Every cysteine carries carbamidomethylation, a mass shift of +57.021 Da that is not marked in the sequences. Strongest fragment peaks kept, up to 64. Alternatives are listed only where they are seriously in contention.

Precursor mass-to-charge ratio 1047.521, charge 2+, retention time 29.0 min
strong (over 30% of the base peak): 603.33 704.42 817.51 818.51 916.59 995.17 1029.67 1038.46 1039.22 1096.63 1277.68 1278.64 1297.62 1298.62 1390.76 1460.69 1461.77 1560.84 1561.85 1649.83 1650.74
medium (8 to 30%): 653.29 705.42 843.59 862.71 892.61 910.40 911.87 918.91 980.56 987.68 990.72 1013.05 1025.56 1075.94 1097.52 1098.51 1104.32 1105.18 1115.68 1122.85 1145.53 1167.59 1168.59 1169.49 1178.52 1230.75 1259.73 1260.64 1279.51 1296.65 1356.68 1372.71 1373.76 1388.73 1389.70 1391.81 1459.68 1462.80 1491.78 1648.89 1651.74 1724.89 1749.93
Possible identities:
* ATVVYGDGTDQAVLTEEGIR (0.99)
Molecular formula: C89H144N24O34
Calculated monoisotopic mass: 2093.0277 Da
Matched intensity: 44%
Backbone bonds with an ion: 11 of 19
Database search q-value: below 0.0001
Species: Eubacterium limosum
Neutral mass: 2093.027 Da
Order taken from the database: A1-V4, G6-D7, G8-T9, G18-R20
What each peak is: {"y5": 603.33, "y6": 704.42, "y7": 817.51, "y8": 916.59, "y9": 987.68, "y10": 1115.68, "y11": 1230.75, "y13": 1388.73, "y15": 1560.84, "y16^2": 862.71, "b12": 1178.52, "b13": 1277.68, "b14": 1390.76, "b15": 1491.78, "b17": 1749.93, "b13-18": 1259.73, "b14-18": 1372.71, "precursor-18^2": 1038.46, "y6 isotope": 705.42, "y7 isotope": 818.51, "b13 isotope": 1278.64, "y13 isotope": 1389.70, "b14 isotope": 1391.81, "y15 isotope": 1561.85}

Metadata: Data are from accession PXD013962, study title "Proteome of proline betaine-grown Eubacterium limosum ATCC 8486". The biological source of the sample is Eubacterium limosum. Sample details: strain: ATCC 8486; material: cells; medium: defined medium with 50 mM proline betaine; treatment: growth substrate proline betaine. The peptides result from digestion with trypsin. Measured on Orbitrap Fusion. Fragment masses are of low resolution, good to about 0.5 m/z.